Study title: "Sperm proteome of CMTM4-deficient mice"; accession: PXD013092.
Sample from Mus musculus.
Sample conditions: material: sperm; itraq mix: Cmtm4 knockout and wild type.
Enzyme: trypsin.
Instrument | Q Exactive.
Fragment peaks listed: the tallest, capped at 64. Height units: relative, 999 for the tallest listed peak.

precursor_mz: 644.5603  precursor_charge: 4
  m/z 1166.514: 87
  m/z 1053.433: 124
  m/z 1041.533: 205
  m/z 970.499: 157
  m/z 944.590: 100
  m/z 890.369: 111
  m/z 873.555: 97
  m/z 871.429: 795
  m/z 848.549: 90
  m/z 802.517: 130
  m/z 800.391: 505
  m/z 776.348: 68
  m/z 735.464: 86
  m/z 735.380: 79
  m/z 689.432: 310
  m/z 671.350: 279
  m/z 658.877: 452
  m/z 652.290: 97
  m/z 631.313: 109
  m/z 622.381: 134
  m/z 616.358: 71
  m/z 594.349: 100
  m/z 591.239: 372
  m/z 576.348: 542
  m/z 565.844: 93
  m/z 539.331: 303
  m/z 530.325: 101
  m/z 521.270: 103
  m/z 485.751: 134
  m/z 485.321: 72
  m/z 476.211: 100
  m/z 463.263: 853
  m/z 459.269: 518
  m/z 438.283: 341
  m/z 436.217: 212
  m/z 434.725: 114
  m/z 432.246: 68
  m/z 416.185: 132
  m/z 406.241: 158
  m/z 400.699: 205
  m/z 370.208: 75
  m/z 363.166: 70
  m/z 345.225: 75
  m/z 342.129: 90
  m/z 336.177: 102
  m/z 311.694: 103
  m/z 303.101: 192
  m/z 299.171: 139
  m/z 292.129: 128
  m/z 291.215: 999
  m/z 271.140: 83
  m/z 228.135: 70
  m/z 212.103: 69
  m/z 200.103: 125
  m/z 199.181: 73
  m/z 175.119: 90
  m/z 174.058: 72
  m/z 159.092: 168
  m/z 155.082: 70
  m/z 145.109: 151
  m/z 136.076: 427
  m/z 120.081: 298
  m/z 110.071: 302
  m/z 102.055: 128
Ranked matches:
1) [+144.1021]-ESDDPMAYIHFTAEGEVTFK[+144.1021] | near certain, 99%
Matched intensity: 31% | Cleavages seen: 10 of 19 | Taxon: Mus musculus | Precursor neutral mass: 2574.212 Da | Stretches of unproven order: E1-D3, P5-A7, F11-T12, A13-V17
Fragment assignments: 291.215 y1; 136.076 imm(Y); 591.239 b4; 438.283 y2; 539.331 y3; 110.071 imm(H); 120.081 imm(F); 145.109 intact tag; 102.055 imm(E); 1053.433 b8; 890.369 b7; 476.211 b3; 652.290 b10++; 1166.514 b9; 776.348 b12++